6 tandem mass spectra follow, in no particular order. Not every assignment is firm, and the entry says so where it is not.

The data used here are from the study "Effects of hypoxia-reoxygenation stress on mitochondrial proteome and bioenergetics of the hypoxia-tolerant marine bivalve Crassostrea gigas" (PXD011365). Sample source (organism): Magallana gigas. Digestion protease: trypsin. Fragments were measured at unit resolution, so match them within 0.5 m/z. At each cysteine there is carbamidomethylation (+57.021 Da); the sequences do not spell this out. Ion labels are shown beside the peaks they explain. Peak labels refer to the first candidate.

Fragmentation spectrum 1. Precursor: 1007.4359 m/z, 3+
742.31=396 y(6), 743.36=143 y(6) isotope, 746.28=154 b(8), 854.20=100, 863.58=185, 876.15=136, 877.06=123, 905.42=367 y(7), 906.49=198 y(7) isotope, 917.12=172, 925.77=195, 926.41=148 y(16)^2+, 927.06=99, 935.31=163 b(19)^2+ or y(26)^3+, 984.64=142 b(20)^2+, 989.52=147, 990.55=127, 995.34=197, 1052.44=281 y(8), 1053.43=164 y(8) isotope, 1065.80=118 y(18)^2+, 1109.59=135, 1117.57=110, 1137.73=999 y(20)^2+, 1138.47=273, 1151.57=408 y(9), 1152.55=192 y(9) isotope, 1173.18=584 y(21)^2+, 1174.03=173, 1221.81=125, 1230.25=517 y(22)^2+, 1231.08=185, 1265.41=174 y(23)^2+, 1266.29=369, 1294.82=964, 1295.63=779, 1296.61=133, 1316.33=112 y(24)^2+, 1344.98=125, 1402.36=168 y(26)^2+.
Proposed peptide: SEDGTANAGSDYENAEGTVVFYPMETHK at M+1
Confidence: 80%
Alternative assignments: SEDGTANAGSDYEN(deam)AEGTVVFYPMETHK [5%]

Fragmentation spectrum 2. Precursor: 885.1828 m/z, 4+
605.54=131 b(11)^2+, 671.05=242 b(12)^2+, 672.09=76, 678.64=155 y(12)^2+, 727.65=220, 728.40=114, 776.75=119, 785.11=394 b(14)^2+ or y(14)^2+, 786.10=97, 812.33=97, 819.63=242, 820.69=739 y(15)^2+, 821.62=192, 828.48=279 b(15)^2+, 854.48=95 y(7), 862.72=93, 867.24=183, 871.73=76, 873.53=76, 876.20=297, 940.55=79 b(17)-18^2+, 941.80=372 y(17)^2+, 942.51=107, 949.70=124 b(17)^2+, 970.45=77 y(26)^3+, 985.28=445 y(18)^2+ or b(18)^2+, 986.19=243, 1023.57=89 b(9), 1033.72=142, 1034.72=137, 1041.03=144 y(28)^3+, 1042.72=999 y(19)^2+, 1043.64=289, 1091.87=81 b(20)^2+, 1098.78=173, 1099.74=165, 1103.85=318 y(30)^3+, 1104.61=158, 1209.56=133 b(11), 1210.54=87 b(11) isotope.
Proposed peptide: DLGMLVHEQGEMLDSIEANVETTAVHVEEGRK at M+1
Confidence: 85%
Chemical formula: C148H242N42O54S2 | Explained intensity: 60%

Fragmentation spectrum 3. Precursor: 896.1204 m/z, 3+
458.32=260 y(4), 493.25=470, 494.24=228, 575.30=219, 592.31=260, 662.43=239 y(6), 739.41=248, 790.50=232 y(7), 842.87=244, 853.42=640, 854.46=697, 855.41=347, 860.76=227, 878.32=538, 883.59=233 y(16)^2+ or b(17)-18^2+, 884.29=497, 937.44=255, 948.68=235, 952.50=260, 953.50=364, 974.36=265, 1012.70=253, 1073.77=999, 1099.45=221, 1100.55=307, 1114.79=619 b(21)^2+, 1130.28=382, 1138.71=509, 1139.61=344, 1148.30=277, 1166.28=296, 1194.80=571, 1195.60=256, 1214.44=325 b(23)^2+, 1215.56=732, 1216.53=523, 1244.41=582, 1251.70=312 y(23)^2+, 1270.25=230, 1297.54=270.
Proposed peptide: IAAVNADEHQSLGGQYQ(deam)IQGFPTIK
Confidence: 30%
Alternative assignments: IAAVNADEHQSLGGQ(deam)YQIQGFPTIK [20%]; IAAVN(deam)ADEHQSLGGQYQIQGFPTIK [10%]; IAAVNADEHQ(deam)SLGGQYQIQGFPTIK [10%]

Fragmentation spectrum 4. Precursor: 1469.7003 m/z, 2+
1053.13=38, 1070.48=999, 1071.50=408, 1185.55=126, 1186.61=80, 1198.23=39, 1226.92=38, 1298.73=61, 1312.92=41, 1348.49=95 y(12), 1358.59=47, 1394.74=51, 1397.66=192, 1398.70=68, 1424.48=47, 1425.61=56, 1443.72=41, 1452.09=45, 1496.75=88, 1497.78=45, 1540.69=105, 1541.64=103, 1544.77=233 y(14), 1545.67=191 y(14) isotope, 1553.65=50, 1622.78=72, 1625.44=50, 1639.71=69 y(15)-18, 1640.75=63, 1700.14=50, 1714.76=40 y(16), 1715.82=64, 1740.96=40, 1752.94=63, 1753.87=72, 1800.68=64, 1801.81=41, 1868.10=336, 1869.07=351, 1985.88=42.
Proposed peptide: LLNQEEGEFYGIPVTDDAIANMNDLR at M+1
Confidence: 40%
Alternative assignments: LLN(deam)QEEGEFYGIPVTDDAIANMNDLR [15%]; DFFQKYQLDIEMKNWAEMQTMIK at M+1 [15%]

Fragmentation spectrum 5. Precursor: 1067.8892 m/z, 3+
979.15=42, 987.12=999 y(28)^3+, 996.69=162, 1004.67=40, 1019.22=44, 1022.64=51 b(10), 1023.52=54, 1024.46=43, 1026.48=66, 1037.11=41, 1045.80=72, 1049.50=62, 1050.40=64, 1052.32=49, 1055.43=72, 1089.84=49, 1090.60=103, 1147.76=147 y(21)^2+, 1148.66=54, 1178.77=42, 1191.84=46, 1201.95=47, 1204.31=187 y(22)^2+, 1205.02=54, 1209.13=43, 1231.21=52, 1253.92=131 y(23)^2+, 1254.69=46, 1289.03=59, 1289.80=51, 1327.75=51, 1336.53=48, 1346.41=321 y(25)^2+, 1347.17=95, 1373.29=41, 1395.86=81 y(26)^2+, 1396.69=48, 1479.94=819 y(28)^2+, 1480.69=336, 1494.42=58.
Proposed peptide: NQPAVNAVIDGNEIVYRDYVDISVAVAAPK at M+1
Confidence: 25%
Alternative assignments: NQ(deam)PAVNAVIDGNEIVYRDYVDISVAVAAPK [5%]

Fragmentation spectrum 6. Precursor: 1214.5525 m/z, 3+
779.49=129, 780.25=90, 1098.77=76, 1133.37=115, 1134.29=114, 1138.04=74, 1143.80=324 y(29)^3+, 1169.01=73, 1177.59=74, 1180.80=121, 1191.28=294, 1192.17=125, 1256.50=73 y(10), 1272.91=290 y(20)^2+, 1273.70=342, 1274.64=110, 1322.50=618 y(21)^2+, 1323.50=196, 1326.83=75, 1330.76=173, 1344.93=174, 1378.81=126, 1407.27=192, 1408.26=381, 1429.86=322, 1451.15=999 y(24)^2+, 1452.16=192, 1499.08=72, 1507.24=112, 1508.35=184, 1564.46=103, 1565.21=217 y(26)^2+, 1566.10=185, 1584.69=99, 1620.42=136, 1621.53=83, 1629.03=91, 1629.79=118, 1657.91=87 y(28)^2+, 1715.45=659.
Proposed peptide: NVNGQDISGIVYDNYDDVEKFFESINFN(deam)CPK
Confidence: 30%
Alternative assignments: NVNGQDISGIVYDNYDDVEKFFESIN(deam)FNCPK [30%]; NVNGQDISGIVYDN(deam)YDDVEKFFESINFNCPK [10%]; NVN(deam)GQDISGIVYDNYDDVEKFFESINFNCPK [5%]